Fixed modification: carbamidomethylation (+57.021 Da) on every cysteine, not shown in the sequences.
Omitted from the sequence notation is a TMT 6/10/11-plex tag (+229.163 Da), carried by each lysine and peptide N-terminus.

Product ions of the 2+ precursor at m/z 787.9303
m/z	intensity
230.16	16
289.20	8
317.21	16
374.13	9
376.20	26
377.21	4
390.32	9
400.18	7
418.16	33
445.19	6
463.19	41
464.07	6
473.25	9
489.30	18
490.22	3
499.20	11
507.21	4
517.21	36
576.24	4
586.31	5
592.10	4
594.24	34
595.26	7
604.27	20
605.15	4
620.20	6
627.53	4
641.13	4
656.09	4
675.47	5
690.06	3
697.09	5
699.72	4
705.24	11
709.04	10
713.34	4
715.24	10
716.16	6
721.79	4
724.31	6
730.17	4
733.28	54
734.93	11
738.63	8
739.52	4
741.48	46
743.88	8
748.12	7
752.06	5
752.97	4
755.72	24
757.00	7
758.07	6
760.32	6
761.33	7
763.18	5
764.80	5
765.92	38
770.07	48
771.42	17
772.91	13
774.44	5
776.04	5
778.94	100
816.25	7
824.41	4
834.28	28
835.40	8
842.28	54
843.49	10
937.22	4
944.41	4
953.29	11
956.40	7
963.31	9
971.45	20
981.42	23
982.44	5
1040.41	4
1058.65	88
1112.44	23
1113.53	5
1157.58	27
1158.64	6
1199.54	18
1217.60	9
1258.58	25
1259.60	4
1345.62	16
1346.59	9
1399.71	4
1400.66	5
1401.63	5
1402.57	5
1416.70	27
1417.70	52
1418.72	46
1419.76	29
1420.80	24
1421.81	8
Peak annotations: {"289.20": "a1", "317.21": "b1", "376.20": "y1", "377.21": "y1 iso1", "400.18": "b2-H2O", "418.16": "b2", "445.19": "y2-H2O", "463.19": "y2", "464.07": "y2 iso1", "489.30": "a3", "499.20": "b3-H2O", "517.21": "b3", "586.31": "b4-H2O", "594.24": "y3", "595.26": "y3 iso1", "604.27": "b4", "605.15": "b4 iso1", "715.24": "b5-H2O", "716.16": "b5-H2O iso1", "724.31": "y4-NH3", "733.28": "b5", "741.48": "y4", "778.94": "precursor-H2O(2+)", "816.25": "b6-H2O", "824.41": "y5-H2O", "834.28": "b6", "835.40": "b6 iso1", "842.28": "y5", "971.45": "y6", "981.42": "b7", "982.44": "b7 iso1", "1040.41": "y7-H2O", "1058.65": "y7", "1112.44": "b8", "1113.53": "b8 iso1", "1157.58": "y8", "1158.64": "y8 iso1", "1199.54": "b9", "1258.58": "y9", "1259.60": "y9 iso1"}
Candidate peptides:
* STVSETFMSK (almost certain, 99%)
Formula: C63[13C]8H117N13[15N]2O22S | Monoisotopic mass: 1573.8427 Da | Precursor error: +2.1 ppm | Share of listed intensity explained: 57% | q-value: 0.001 | Residues whose order the peaks leave open: none

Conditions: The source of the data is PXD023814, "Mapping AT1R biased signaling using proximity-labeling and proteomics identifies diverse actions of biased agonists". Species of origin: Homo sapiens. The study maps proteins near the angiotensin II type 1 receptor (AT1R) after stimulation with six ligands of different bias (full agonist, partial agonist, G protein-biased and beta-arrestin-biased agonists) at 90 s, 10 min and 60 min, using APEX peroxidase proximity labeling in receptor-overexpressing cells. Biotinylated proteins were enriched and quantified by multiplexed TMT proteomics, with four independent experiments per time point. The sample: material: cells (streptavidin-enriched proximity-labeled proteins); genotype: doxycycline-inducible AT1R-APEX overexpression; extract: biotin-streptavidin enrichment; method: TMT multiplexed labeling, Orbitrap. The protein sample was treated with trypsin for digestion. Fragmentation method: CID. Fragment masses are of low resolution, good to about 0.5 m/z.